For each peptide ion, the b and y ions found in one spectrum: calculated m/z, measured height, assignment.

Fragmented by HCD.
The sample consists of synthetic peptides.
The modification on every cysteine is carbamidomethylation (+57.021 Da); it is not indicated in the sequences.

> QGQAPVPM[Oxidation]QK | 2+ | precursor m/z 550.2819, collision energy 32
• 147.113 — 24 "y(1)"
• 186.087 — 90 "b(2)"
• 275.171 — 44 "y(2)"
• 314.146 — 192 "b(3)"
• 358.194 — 93 "y(6)(2+)"
• 385.183 — 72 "b(4)"
• 393.713 — 18 "y(7)(2+)"
• 422.207 — 31 "y(3)"
• 482.236 — 7 "b(5)"
• 519.260 — 999 "y(4)"
• 581.304 — 23 "b(6)"
• 618.328 — 49 "y(5)"
• 715.381 — 517 "y(6)"
• 786.418 — 138 "y(7)"
• 825.392 — 3 "b(8)"
• 914.476 — 19 "y(8)"
• 953.451 — 4 "b(9)"
• 971.498 — 30 "y(9)"

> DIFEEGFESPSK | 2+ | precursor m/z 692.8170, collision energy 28
• 147.113 — 246 "y(1)"
• 229.118 — 800 "b(2)"
• 234.145 — 97 "y(2)"
• 331.198 — 332 "y(3)"
• 376.185 — 285 "y(7)(2+)"
• 376.187 — 285 "b(3)"
• 418.230 — 373 "y(4)"
• 505.227 — 226 "y(9)(2+)"
• 505.229 — 226 "b(4)"
• 547.272 — 209 "y(5)"
• 578.761 — 305 "y(10)(2+)"
• 694.341 — 224 "y(6)"
• 751.362 — 814 "y(7)"
• 880.405 — 999 "y(8)"
• 1009.447 — 653 "y(9)"
• 1156.516 — 800 "y(10)"

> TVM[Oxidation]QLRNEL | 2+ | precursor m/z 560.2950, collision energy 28
• 132.102 — 56 "y(1)"
• 201.123 — 356 "b(2)"
• 261.145 — 12 "y(2)"
• 266.148 — 11 "y(4)(2+)"
• 348.159 — 120 "b(3)"
• 373.205 — 12 "b(6)(2+)"
• 375.187 — 20 "y(3)"
• 430.226 — 41 "b(7)(2+)"
• 460.237 — 334 "y(7)(2+)"
• 476.217 — 39 "b(4)"
• 494.748 — 115 "b(8)(2+)"
• 509.771 — 53 "y(8)(2+)"
• 531.289 — 296 "y(4)"
• 589.301 — 25 "b(5)"
• 644.373 — 267 "y(5)"
• 745.403 — 67 "b(6)"
• 772.431 — 476 "y(6)"
• 859.445 — 40 "b(7)"
• 919.467 — 999 "y(7)"
• 988.488 — 52 "b(8)"
• 1018.535 — 23 "y(8)"

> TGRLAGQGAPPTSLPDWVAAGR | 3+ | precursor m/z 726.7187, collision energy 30
• 158.092 — 5 "b(3)(2+)"
• 159.076 — 6 "b(2)"
• 175.119 — 27 "y(1)"
• 232.140 — 20 "y(2)"
• 303.178 — 25 "y(3)"
• 315.178 — 11 "b(3)"
• 342.693 — 10 "b(7)(2+)"
• 371.204 — 41 "b(8)(2+)"
• 374.215 — 89 "y(4)"
• 406.722 — 40 "b(9)(2+)"
• 428.262 — 7 "b(4)"
• 436.225 — 145 "y(8)(2+)"
• 455.249 — 49 "b(10)(2+)"
• 473.283 — 56 "y(5)"
• 492.767 — 18 "y(9)(2+)"
• 499.299 — 20 "b(5)"
• 503.775 — 12 "b(11)(2+)"
• 554.299 — 15 "b(12)(2+)"
• 556.320 — 12 "b(6)"
• 597.815 — 32 "b(13)(2+)"
• 635.333 — 72 "y(12)(2+)"
• 654.357 — 43 "b(14)(2+)"
• 659.362 — 191 "y(6)"
• 683.859 — 999 "y(13)(2+)"
• 719.378 — 6 "y(14)(2+)"
• 741.400 — 102 "b(8)"
• 774.389 — 57 "y(7)"
• 812.437 — 978 "b(9)"
• 853.436 — 9 "b(17)(2+)"
• 871.442 — 696 "y(8)"
• 909.490 — 14 "b(10)"
• 984.526 — 42 "y(9)"
• 1071.558 — 61 "y(10)"
• 1107.591 — 12 "b(12)"
• 1172.606 — 46 "y(11)"
• 1194.623 — 28 "b(13)"
• 1269.659 — 129 "y(12)"
• 1307.707 — 53 "b(14)"
• 1366.711 — 68 "y(13)"

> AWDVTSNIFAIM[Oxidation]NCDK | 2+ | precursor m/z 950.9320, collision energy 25
• 147.113 — 10 "y(1)"
• 258.124 — 200 "b(2)"
• 262.140 — 30 "y(2)"
• 373.151 — 575 "b(3)"
• 422.170 — 52 "y(3)"
• 472.219 — 147 "b(4)"
• 536.213 — 178 "y(4)"
• 573.267 — 150 "b(5)"
• 660.299 — 40 "b(6)"
• 683.249 — 511 "y(5)"
• 715.326 — 19 "y(12)(2+)"
• 764.860 — 29 "y(13)(2+)"
• 774.342 — 68 "b(7)"
• 796.333 — 261 "y(6)"
• 822.374 — 22 "y(14)(2+)"
• 867.370 — 472 "y(7)"
• 887.426 — 284 "b(8)"
• 915.413 — 26 "y(15)(2+)"
• 1014.438 — 999 "y(8)"
• 1034.494 — 72 "b(9)"
• 1105.531 — 77 "b(10)"
• 1127.522 — 234 "y(9)"
• 1218.615 — 69 "b(11)"
• 1241.565 — 230 "y(10)"
• 1328.597 — 428 "y(11)"
• 1365.651 — 99 "b(12)"
• 1429.645 — 557 "y(12)"
• 1479.694 — 8 "b(13)"
• 1528.713 — 77 "y(13)"
• 1639.724 — 10 "b(14)"
• 1643.740 — 144 "y(14)"
• 1754.751 — 7 "b(15)"

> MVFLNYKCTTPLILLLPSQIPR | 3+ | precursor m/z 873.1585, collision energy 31
• 175.119 — 14 "y(1)"
• 231.116 — 72 "b(2)"
• 272.172 — 55 "y(2)"
• 349.203 — 54 "y(6)(2+)"
• 378.185 — 77 "b(3)"
• 385.256 — 15 "y(3)"
• 405.745 — 11 "y(7)(2+)"
• 491.269 — 21 "b(4)"
• 513.314 — 11 "y(4)"
• 600.346 — 25 "y(5)"
• 605.312 — 24 "b(5)"
• 629.802 — 28 "b(10)(2+)"
• 678.328 — 56 "b(11)(2+)"
• 697.399 — 999 "y(6)"
• 734.870 — 116 "b(12)(2+)"
• 768.375 — 33 "b(6)"
• 791.412 — 112 "b(13)(2+)"
• 810.483 — 302 "y(7)"
• 847.954 — 41 "b(14)(2+)"
• 896.470 — 11 "b(7)"
• 923.567 — 209 "y(8)"
• 1036.651 — 117 "y(9)"
• 1149.735 — 30 "y(10)"
• 1157.548 — 14 "b(9)"
• 1258.596 — 75 "b(10)"
• 1262.819 — 7 "y(11)"
• 1359.872 — 16 "y(12)"
• 1468.733 — 35 "b(12)"
• 1581.817 — 12 "b(13)"

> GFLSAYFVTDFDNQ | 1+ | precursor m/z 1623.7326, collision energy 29
• 318.181 — 240 "b(3)"
• 476.250 — 406 "b(5)"
• 639.314 — 549 "b(6)"
• 739.289 — 650 "y(6)"
• 786.382 — 999 "b(7)"
• 838.358 — 343 "y(7)"
• 885.451 — 474 "b(8)"